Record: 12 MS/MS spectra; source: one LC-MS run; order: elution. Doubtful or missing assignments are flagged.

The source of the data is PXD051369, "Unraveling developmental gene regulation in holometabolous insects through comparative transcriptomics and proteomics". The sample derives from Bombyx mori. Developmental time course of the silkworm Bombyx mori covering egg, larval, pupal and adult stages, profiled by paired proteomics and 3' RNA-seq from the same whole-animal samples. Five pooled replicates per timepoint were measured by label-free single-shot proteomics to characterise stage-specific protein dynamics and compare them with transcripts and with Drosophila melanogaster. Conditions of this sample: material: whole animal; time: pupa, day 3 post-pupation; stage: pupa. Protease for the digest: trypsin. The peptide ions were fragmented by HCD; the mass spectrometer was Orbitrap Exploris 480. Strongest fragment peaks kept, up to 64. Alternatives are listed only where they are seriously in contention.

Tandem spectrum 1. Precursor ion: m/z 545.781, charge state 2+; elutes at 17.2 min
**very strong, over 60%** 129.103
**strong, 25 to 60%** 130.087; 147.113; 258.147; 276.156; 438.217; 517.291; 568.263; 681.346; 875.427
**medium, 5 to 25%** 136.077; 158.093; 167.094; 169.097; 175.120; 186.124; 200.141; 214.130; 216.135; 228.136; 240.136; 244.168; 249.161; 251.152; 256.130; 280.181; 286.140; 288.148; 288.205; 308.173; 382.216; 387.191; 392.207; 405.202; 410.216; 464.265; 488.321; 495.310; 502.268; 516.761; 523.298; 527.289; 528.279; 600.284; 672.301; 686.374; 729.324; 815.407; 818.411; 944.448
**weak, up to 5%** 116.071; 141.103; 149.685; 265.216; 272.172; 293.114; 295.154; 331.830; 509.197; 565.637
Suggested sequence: SKH[Carbamidomethyl]LYEEK (75%)
Peak identities: [(129.10, "y1-H2O"), (130.09, "y1-NH3"), (136.08, "imm. Y"), (147.11, "y1"), (216.14, "b2"), (258.15, "y2-H2O"), (276.16, "y2"), (293.11, "internal YE"), (308.17, "internal H[Carbamidomethyl]L"), (382.22, "a3"), (387.19, "y3-H2O"), (392.21, "b3-H2O"), (405.20, "y3"), (410.22, "b3"), (438.22, "y6++"), (502.27, "y7++"), (523.30, "b4"), (568.26, "y4"), (681.35, "y5"), (815.41, "b6"), (875.43, "y6"), (944.45, "b7")]

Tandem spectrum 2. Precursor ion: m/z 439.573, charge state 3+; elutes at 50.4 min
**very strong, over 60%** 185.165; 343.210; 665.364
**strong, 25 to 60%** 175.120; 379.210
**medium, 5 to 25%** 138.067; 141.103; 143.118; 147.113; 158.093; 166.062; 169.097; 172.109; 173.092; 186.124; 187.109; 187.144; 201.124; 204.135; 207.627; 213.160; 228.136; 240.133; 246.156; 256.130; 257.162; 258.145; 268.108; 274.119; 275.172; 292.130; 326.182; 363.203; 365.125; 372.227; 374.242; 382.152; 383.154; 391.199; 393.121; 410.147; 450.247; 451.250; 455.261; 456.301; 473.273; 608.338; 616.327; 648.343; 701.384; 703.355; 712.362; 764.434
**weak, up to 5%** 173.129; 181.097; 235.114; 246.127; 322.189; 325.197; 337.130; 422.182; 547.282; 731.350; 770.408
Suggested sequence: SK[Carbamidomethyl]VTLDC[Carbamidomethyl]IPAR (40%) or [Carbamidomethyl]-SKVTLDC[Carbamidomethyl]IPAR (35%)
The fragments leave the site open.
Peak identities (first sequence): [(158.09, "y1-NH3"), (172.11, "y3++"), (175.12, "y1"), (228.14, "b4-H2O++"), (246.16, "y2"), (256.13, "b2-NH3"), (325.20, "y3-H2O"), (326.18, "y3-NH3"), (343.21, "y3"), (372.23, "b3"), (455.26, "b4-H2O"), (473.27, "b4"), (616.33, "y5"), (701.38, "b6"), (731.35, "y6")]

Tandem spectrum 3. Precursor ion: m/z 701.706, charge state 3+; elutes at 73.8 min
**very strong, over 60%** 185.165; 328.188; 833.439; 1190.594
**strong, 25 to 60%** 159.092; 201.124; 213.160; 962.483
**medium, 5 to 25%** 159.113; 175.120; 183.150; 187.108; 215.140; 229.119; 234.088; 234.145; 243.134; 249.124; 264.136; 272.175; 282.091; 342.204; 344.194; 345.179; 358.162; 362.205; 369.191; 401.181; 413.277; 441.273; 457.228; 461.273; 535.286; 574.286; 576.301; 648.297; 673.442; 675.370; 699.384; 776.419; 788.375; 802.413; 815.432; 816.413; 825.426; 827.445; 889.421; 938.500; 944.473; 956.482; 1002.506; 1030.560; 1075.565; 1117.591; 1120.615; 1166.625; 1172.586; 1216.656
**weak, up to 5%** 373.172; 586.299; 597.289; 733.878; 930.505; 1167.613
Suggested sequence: ISWIHN[Deamidated]GKPIEQAELNPR (85%)
Mods: deamidation on N6
Monoisotopic mass: 2102.0909 Da
Backbone bonds with an ion: 10 of 17
Peak identities: [(159.09, "imm. W"), (175.12, "y1"), (201.12, "b2"), (272.18, "y2"), (369.19, "b3-H2O"), (535.29, "y9++"), (699.38, "y6"), (733.88, "y13++"), (802.41, "y14++"), (827.45, "y7"), (956.48, "y8"), (1166.63, "y10")]

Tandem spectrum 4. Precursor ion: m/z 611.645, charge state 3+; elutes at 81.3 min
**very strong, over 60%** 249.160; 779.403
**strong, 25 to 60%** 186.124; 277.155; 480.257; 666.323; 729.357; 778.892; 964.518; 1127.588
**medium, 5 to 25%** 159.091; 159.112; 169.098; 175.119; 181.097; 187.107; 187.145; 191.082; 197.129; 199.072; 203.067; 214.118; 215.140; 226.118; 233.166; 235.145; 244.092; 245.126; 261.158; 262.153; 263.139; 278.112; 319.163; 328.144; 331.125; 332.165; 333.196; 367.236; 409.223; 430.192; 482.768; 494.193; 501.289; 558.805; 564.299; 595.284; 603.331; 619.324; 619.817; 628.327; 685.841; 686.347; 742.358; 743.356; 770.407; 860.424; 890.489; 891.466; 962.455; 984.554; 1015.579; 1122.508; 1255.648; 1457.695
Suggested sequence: IYVSDQYK[Carbamidomethyl]LADAFSR (90%)
Mods: carbamidomethylation on K8
Monoisotopic mass: 1831.9105 Da
Backbone bonds with an ion: 14 of 14
Peak identities: [(159.11, "internal VS-CO"), (169.10, "internal VS-H2O"), (175.12, "y1"), (187.11, "internal VS"), (203.07, "internal SD"), (235.15, "internal YV-CO"), (244.09, "internal DQ"), (245.13, "y2-NH3"), (249.16, "a2"), (262.15, "y2"), (263.14, "internal YV"), (277.16, "b2"), (331.13, "internal SDQ"), (409.22, "y3"), (430.19, "internal VSDQ"), (480.26, "y4"), (482.77, "y8++"), (494.19, "internal SDQY"), (564.30, "y9++"), (595.28, "y5"), (619.32, "y10-H2O++"), (628.33, "y10++"), (666.32, "y6"), (685.84, "y11++"), (686.35, "y11++ 13C"), (729.36, "y12++"), (778.89, "y13++"), (779.40, "y7"), (860.42, "y14++"), (964.52, "y8"), (1127.59, "y9"), (1255.65, "y10"), (1457.70, "y12")]

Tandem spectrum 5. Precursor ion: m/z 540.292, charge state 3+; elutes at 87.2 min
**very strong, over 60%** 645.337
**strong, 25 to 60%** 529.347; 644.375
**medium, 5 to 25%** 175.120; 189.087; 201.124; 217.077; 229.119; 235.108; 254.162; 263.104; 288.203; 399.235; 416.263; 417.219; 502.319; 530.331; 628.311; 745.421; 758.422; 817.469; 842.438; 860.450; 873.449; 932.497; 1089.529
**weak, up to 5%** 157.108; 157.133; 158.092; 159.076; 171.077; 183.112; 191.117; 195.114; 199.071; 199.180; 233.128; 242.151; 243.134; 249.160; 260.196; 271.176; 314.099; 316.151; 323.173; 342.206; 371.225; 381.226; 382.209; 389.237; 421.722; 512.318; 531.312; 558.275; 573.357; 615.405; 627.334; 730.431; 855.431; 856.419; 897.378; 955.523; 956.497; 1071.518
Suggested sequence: RPYLDIDTDLQLR with an M+1 precursor (99%)
Mods: none
Monoisotopic mass: 1616.8522 Da
Backbone bonds with an ion: 9 of 12
Peak identities: [(157.11, "y1-H2O"), (158.09, "y1-NH3"), (175.12, "y1"), (201.12, "internal LD-CO"), (229.12, "internal LD"), (242.15, "internal LQ"), (254.16, "b2"), (271.18, "y2-NH3"), (288.20, "y2"), (323.17, "b5++"), (342.21, "internal LDI"), (399.24, "y3-NH3"), (416.26, "y3"), (421.72, "y7-H2O++"), (512.32, "y4-NH3"), (529.35, "y4"), (628.31, "b5-NH3"), (644.38, "y5"), (645.34, "b5"), (730.43, "a6"), (745.42, "y6"), (758.42, "b6"), (842.44, "y7-H2O"), (855.43, "b7-H2O"), (856.42, "b7-NH3"), (860.45, "y7"), (873.45, "b7"), (955.52, "y8-H2O"), (1071.52, "b9-H2O"), (1089.53, "b9")]

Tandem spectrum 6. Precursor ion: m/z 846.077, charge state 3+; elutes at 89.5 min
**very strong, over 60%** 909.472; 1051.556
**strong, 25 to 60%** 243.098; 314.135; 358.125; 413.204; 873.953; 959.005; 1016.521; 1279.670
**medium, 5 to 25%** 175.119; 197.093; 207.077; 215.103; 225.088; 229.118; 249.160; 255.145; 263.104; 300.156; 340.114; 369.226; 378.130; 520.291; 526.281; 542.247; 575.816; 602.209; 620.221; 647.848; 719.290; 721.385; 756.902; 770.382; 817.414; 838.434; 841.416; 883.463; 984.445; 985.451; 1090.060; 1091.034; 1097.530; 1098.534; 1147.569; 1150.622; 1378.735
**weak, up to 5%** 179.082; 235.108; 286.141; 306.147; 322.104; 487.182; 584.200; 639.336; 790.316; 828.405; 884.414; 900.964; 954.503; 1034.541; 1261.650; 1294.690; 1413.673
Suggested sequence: [Acetyl]-EADFDVAAYAFPAKDEQTRPPR (75%)
Peak identities: [(175.12, "y1"), (215.10, "a2"), (225.09, "b2-H2O"), (235.11, "internal AY"), (243.10, "b2"), (255.15, "y2-NH3"), (263.10, "internal DF"), (286.14, "internal DVA"), (306.15, "internal AAY"), (340.11, "b3-H2O"), (358.13, "b3"), (369.23, "y3"), (378.13, "internal DFD"), (487.18, "b4-H2O"), (602.21, "b5-H2O"), (620.22, "b5"), (639.34, "y11-NH3++"), (647.85, "y11++"), (719.29, "b6"), (721.39, "y12++"), (756.90, "y13++"), (838.43, "y14++"), (873.95, "y15++"), (900.96, "y16-NH3++"), (909.47, "y16++"), (959.01, "y17++"), (1016.52, "y18++"), (1090.06, "y19++"), (1147.57, "y20++"), (1294.69, "y11")]

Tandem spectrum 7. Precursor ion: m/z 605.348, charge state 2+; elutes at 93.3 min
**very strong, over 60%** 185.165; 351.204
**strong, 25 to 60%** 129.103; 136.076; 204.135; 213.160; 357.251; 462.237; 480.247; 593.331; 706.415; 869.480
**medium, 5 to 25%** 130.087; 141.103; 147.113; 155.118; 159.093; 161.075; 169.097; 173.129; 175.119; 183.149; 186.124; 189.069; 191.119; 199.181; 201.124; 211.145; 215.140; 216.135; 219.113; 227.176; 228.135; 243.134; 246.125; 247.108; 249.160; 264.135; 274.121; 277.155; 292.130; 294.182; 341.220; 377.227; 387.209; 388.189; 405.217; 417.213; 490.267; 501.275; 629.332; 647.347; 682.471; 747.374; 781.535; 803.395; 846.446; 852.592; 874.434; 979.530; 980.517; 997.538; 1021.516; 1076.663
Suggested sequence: IVQYIIE[Carbamidomethyl]FK (70%)
Peak identities: [(129.10, "y1-H2O"), (130.09, "y1-NH3"), (136.08, "imm. Y"), (147.11, "y1"), (185.17, "a2"), (199.18, "internal II-CO"), (213.16, "b2"), (227.18, "internal II"), (228.14, "internal VQ"), (264.14, "internal QY-CO"), (277.16, "y2-NH3"), (292.13, "internal QY"), (294.18, "y2"), (341.22, "b3"), (405.22, "internal QYI"), (462.24, "y3-H2O"), (480.25, "y3"), (490.27, "y7-H2O++"), (593.33, "y4"), (706.42, "y5"), (869.48, "y6"), (979.53, "y7-H2O"), (980.52, "y7-NH3"), (997.54, "y7")]

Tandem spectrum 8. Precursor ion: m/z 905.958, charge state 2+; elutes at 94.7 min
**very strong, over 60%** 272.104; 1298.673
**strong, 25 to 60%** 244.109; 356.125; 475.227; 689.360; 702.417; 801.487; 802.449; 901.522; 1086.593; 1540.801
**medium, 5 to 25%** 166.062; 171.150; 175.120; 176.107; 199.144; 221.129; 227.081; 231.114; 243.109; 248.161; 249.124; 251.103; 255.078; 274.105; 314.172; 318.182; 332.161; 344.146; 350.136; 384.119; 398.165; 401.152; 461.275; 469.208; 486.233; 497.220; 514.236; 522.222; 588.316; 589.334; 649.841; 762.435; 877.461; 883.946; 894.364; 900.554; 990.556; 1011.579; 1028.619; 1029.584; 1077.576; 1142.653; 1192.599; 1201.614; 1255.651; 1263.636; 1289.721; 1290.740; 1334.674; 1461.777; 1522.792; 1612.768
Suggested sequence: VVDYAADSIN[Deamidated]GFNAVVR (98%)
Mods: deamidation on N10
Monoisotopic mass: 1809.8897 Da
Backbone bonds with an ion: 10 of 16
Peak identities: [(171.15, "a2"), (175.12, "y1"), (199.14, "b2"), (314.17, "b3"), (762.44, "y7"), (877.46, "y8"), (990.56, "y9"), (1077.58, "y10"), (1192.60, "y11"), (1263.64, "y12"), (1334.67, "y13"), (1612.77, "y15")]

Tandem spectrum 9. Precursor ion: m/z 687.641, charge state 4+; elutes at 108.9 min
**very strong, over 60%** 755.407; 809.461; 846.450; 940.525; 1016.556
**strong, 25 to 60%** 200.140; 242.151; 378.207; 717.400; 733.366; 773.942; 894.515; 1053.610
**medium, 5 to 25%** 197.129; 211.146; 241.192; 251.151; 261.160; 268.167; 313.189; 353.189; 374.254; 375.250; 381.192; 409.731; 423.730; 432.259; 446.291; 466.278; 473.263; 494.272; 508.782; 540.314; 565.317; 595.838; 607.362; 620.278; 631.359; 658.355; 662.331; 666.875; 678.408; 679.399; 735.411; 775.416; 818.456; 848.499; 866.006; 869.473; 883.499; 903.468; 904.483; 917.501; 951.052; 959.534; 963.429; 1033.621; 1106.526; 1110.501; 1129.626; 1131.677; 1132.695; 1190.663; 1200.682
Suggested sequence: APQHADLLLGLALTAAHLGKPPEVSAR with an M+1 precursor (99%)
Mods: none
Monoisotopic mass: 2745.5290 Da
Backbone bonds with an ion: 17 of 26
Peak identities: [(242.15, "internal GLA"), (251.15, "internal HL"), (378.21, "y7++"), (381.19, "internal TAAH"), (423.73, "b8++"), (432.26, "y4"), (508.78, "b10++"), (595.84, "y11++"), (620.28, "b6"), (631.36, "y12++"), (658.36, "y6"), (662.33, "internal PQHADL"), (666.88, "y13++"), (717.40, "y14++"), (733.37, "b7"), (755.41, "y7"), (773.94, "y15++"), (809.46, "y16++"), (818.46, "a8"), (846.45, "b8"), (866.01, "y17++"), (883.50, "y8"), (894.52, "y18++"), (940.53, "y9"), (951.05, "y19++"), (959.53, "b9"), (1016.56, "b10"), (1053.61, "y10"), (1190.66, "y11"), (1200.68, "b12")]

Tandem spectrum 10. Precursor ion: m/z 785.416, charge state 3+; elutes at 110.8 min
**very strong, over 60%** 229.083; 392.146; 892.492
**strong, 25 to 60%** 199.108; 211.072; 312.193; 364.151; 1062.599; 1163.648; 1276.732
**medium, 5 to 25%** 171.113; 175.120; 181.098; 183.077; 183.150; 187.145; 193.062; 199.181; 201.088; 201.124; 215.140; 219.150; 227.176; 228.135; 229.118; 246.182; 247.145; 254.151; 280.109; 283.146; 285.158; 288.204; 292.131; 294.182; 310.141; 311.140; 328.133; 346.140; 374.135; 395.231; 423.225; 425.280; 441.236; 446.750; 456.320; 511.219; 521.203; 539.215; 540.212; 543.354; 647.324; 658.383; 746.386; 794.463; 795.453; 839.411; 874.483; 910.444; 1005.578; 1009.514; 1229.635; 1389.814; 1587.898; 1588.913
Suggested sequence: [Acetyl]-EGYFVEPTIITGLPHDSPIVK (85%)
Mods: acetylation on the N-terminus
Monoisotopic mass: 2353.2206 Da
Backbone bonds with an ion: 14 of 20
Peak identities: [(171.11, "internal GL"), (181.10, "internal PT-H2O"), (187.15, "internal TI-CO"), (199.11, "internal PT"), (199.18, "internal II-CO"), (201.09, "a2"), (201.12, "internal VE-CO"), (211.07, "b2-H2O"), (215.14, "internal TI"), (219.15, "internal FV-CO"), (227.18, "internal II"), (229.08, "b2"), (229.12, "internal VE"), (246.18, "y2"), (247.15, "internal FV"), (283.15, "internal YF-CO"), (294.18, "internal PTI-H2O"), (311.14, "internal YF"), (312.19, "internal PTI"), (364.15, "a3"), (374.14, "b3-H2O"), (392.15, "b3"), (425.28, "internal PTII"), (441.24, "internal EPTI"), (446.75, "y8++"), (456.32, "y4"), (511.22, "a4"), (521.20, "b4-H2O"), (539.22, "b4"), (543.35, "y5"), (658.38, "y6"), (794.46, "y15++"), (874.48, "y8-H2O"), (892.49, "y8"), (1005.58, "y9"), (1062.60, "y10"), (1163.65, "y11"), (1276.73, "y12"), (1389.81, "y13")]

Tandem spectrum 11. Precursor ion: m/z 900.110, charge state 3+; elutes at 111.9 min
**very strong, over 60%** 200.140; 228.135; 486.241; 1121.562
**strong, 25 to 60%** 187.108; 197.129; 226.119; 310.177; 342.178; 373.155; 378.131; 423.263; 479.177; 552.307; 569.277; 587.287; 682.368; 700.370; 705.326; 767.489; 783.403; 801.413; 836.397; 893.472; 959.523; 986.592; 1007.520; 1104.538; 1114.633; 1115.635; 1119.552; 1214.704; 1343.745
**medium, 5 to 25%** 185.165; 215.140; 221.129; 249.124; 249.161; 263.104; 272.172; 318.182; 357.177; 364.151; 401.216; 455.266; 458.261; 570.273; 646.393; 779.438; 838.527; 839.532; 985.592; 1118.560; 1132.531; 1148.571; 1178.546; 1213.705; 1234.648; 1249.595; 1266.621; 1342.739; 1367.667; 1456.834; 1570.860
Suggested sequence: DVPQM[Oxidation]ITITFDDAINNNNIELYK with an M+1 precursor (85%)
Mods: oxidation on M5
Monoisotopic mass: 2696.3003 Da
Backbone bonds with an ion: 8 of 22
Peak identities: [(187.11, "a2"), (310.18, "y2"), (342.18, "internal INN"), (357.18, "internal NIE"), (364.15, "internal TFD"), (373.16, "internal PQM[Oxidation]"), (378.13, "internal FDD"), (423.26, "y3"), (479.18, "internal TFDD"), (486.24, "internal PQM[Oxidation]I"), (552.31, "y4"), (587.29, "internal PQM[Oxidation]IT"), (700.37, "internal PQM[Oxidation]ITI"), (779.44, "y6"), (893.47, "y7"), (1007.52, "y8"), (1104.54, "y9-NH3"), (1121.56, "y9"), (1234.65, "y10")]

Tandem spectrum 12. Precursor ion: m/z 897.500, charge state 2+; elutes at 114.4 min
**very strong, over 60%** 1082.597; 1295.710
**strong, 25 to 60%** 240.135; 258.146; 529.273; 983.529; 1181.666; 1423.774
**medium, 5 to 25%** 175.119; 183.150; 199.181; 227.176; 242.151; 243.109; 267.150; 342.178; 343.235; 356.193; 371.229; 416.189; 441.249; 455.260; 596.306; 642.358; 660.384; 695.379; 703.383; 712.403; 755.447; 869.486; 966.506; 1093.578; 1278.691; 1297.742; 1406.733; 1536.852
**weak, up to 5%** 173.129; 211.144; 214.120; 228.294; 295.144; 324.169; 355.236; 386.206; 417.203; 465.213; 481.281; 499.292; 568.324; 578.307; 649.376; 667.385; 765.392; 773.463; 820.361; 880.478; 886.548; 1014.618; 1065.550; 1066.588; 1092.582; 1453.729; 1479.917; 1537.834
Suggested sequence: GSIIQNVVNNLIID[Dehydrated]GSR (60%) or GSIIQNVVNNLIIDGS[Dehydrated]R (30%)
The fragments leave the site open.
Peak identities (first sequence): [(175.12, "y1"), (199.18, "internal II-CO"), (214.12, "internal NV"), (227.18, "internal II"), (240.14, "b3-H2O"), (242.15, "internal IQ"), (243.11, "internal QN"), (258.15, "b3"), (342.18, "internal QNV"), (343.24, "a4"), (355.24, "internal IIQ"), (356.19, "internal IQN"), (371.23, "b4"), (416.19, "y4"), (441.25, "internal QNVV"), (455.26, "internal IQNV"), (481.28, "b5-H2O"), (499.29, "b5"), (529.27, "y5"), (596.31, "b6-NH3"), (642.36, "y6"), (695.38, "b7-NH3"), (703.38, "y13-H2O++"), (712.40, "b7"), (755.45, "y7"), (869.49, "y8"), (966.51, "y9-NH3"), (983.53, "y9"), (1082.60, "y10"), (1181.67, "y11"), (1278.69, "y12-NH3"), (1295.71, "y12"), (1406.73, "y13-NH3"), (1423.77, "y13"), (1536.85, "y14")]